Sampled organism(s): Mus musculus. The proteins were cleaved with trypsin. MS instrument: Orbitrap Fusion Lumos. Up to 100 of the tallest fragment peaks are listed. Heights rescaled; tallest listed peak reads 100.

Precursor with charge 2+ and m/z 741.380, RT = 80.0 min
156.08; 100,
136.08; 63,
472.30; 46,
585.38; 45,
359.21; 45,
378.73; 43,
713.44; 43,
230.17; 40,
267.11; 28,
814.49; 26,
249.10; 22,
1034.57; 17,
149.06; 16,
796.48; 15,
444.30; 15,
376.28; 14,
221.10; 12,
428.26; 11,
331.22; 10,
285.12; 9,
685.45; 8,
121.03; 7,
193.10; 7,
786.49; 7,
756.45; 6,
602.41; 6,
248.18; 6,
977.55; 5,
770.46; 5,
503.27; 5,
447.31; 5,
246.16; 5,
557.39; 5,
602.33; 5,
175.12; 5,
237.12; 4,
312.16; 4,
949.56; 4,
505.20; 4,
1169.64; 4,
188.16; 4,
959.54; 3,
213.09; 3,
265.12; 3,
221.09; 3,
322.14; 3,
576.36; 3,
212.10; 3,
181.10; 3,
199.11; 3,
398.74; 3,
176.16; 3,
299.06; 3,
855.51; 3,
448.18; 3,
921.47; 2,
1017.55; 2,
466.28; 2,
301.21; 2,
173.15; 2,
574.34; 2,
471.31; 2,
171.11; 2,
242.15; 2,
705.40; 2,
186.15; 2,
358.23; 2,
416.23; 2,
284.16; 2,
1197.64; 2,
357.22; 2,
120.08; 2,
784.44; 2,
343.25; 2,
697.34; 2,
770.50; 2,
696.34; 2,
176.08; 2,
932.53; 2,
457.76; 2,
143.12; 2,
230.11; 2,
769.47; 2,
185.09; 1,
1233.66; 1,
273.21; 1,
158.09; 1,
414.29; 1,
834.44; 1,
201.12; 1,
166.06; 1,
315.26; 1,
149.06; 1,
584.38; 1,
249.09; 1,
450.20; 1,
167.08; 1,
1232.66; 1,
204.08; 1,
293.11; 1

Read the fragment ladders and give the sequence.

The precursor at m/z 741.380 with charge 2+ has a neutral mass of 1480.745 Da.

Reading the y ions from the C-terminus, with water plus a proton (19.018) as the start:
y1 156.08: +137.06 = H
y2 285.12: +129.04 = E
y3 448.18: +163.06 = Y
y4 505.20: +57.02 = G
Between the last y ion and the whole peptide (MH+): 976.55 = a stretch that the mass alone does not identify

Stepping through the b ions from the N-terminus, beginning from a proton (1.007):
b1 359.21: +358.20 = E with the terminal +229.16
b2 472.30: +113.09 = L/I
b3 585.38: +113.08 = L/I
b4 713.44: +128.06 = Q
b5 814.49: +101.05 = T
b6 977.55: +163.06 = Y
b7 1034.57: +57.02 = G
b8 1197.64: +163.07 = Y
Spacing between the final b ion and MH+ minus water: 266.10 = a gap that could be E + H

Result: (tmt)-EILQTYGYEH, 1480.740 Da (calculated). These steps cannot tell L from I.

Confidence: firm, 99%
Peaks accounted for: y1 156.08 | y2 285.12 | y3 448.18 | y4 505.20 | b1 359.21 | b2 472.30 | b3 585.38 | b4 713.44 | b5 814.49 | b6 977.55 | b7 1034.57 | b8 1197.64 | y2-H2O 267.11 | b5-H2O 796.48 | b6-H2O 959.54 | b7-NH3 1017.55 | a1 331.22 | a2 444.30 | a3 557.39 | a4 685.45 | a5 786.49 | a6 949.56 | a8 1169.64 | internal YG-CO 193.10 | internal QT-H2O 212.10 | internal YG 221.09 | internal QT 230.11 | internal TY-CO 237.12 | internal LQ 242.15 | internal TY 265.12 | internal YE 293.11 | internal TYG 322.14 | internal QTYG 450.20 | imm. Y 136.08 | cleaved tag 230.17